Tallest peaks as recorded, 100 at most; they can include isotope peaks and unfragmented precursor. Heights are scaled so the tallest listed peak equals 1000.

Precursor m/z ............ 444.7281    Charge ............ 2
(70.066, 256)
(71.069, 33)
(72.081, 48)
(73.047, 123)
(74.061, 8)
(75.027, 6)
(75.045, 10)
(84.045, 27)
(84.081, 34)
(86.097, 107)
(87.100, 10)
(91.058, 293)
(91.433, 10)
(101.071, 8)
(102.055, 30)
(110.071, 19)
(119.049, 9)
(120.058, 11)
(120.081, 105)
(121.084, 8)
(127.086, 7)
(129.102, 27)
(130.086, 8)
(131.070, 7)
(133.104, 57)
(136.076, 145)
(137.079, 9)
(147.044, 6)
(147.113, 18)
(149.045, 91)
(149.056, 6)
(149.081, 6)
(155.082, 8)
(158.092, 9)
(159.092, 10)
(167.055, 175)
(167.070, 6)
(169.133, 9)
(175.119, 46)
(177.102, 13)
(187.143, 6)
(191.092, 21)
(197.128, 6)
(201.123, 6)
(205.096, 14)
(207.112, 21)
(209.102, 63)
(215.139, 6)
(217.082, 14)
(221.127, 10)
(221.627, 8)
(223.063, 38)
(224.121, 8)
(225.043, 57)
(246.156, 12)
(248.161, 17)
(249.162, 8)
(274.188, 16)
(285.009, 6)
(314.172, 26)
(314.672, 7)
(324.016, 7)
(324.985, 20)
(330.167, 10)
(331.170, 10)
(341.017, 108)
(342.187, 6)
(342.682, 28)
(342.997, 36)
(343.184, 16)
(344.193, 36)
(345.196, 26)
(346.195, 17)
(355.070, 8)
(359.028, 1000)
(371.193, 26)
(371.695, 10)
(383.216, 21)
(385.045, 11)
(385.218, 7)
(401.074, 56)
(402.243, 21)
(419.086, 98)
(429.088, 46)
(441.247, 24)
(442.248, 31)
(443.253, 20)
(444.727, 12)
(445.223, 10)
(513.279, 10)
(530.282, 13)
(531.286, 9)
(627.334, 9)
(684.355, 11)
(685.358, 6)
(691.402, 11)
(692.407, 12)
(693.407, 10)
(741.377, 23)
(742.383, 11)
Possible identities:
1) FGGPFHAR	high, 98%
Molecular formula: C42H57N13O9
Calculated mass: 887.4402 Da
Precursor mass error: +1.6 ppm
Bond coverage: 7 of 7
From protein: Mitochondrial outer membrane protein SLC25A46 (Slc25a46, Q9CQS4)
Location: 24-31
Species: Mus musculus
Termini: one end was not made by the enzyme
Residues the ladder does not order: none
Marked peaks: 175.119 [y1+ +R] | 246.156 [y2+ +A] | 383.216 [y3+ +H] | 530.282 [y4+ +F] | 627.334 [y5+ +P] | 314.172 [y5++] | 684.355 [y6+ +G] | 342.682 [y6++] | 741.377 [y7+ +G] | 371.193 [y7++] | 205.096 [b2+ +FG] | 158.092 [y1-NH3+] | 177.102 [a2+] | 444.727 [precursor++] | 70.066 [imm(P)] | 110.071 [imm(H)] | 120.081 [imm(F)] | 71.069 [imm(P) isotope] | 121.084 [imm(F) isotope] | 314.672 [y5++ isotope] | 343.184 [y6++ isotope] | 371.695 [y7++ isotope] | 531.286 [y4+ isotope] | 685.358 [y6+ isotope] | 742.383 [y7+ isotope]

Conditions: The biological material was derived from Mus musculus. Cleavage enzyme: trypsin. MS instrument: Q Exactive | fragmentation: HCD.